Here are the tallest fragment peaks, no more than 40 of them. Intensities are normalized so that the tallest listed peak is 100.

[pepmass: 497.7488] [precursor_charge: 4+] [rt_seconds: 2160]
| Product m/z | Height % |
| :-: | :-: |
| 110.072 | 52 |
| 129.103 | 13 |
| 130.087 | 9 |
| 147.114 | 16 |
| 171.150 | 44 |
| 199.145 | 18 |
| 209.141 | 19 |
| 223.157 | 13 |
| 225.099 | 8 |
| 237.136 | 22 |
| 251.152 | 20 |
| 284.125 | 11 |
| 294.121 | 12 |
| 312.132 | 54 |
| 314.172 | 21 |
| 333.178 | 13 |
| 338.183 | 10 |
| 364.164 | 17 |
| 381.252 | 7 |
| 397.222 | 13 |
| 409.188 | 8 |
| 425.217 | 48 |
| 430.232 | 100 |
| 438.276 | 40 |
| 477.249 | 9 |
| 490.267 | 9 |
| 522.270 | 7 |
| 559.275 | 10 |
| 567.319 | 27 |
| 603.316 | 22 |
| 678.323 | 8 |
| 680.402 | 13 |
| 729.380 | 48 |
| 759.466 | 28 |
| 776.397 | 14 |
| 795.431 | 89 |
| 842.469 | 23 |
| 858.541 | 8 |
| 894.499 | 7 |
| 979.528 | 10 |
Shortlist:
- SSHLPSSSPEHLGLEPGEK (confidence 0.99)
Mods: none
Chemical formula: C85H134N24O31
Calculated mass: 1986.9647 Da
Mass error: +0.7 ppm
Share of listed intensity explained: 60%
Cleavages seen: 11 of 18
Source protein: Interleukin-4 receptor subunit alpha (IL4R, P24394)
Taxon: Homo sapiens
Labelled peaks: 110.07 immonium H; 129.10 y1-H2O; 130.09 y1-NH3; 147.11 y1; 223.16 int. HL-CO; 225.10 int. SH; 251.15 int. HL; 284.13 int. EPG; 294.12 b3-H2O; 312.13 b3; 333.18 y3; 338.18 int. SHL; 364.16 int. PEH; 397.22 a4; 425.22 b4; 430.23 y4; 477.25 b14^3; 490.27 y9^2; 522.27 b5; 559.28 y5; 603.32 y11^2; 678.32 b7-H2O; 729.38 y7; 842.47 y8; 979.53 y9

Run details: Species: Homo sapiens. The method of fragmentation was HCD.